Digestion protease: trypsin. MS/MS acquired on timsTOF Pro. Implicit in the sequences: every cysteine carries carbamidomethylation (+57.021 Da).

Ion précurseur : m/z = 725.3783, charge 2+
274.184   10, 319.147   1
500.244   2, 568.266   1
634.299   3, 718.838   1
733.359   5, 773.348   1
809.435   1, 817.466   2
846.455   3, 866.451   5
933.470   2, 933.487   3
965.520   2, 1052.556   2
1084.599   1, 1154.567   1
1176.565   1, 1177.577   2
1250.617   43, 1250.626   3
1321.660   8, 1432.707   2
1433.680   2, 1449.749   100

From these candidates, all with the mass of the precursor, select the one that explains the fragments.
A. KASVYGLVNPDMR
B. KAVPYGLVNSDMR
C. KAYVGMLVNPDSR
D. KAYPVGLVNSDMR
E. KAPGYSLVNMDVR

The answer is KAPGYSLVNMDVR, option E.

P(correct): 99%
Ion assignments:
274.184	y2
500.244	b5-NH3
634.299	y5
733.359	y6
846.455	y7
933.487	y8
1176.565	b11
1177.577	b11 M+1
1250.617	y11
1321.660	y12
1449.749	precursor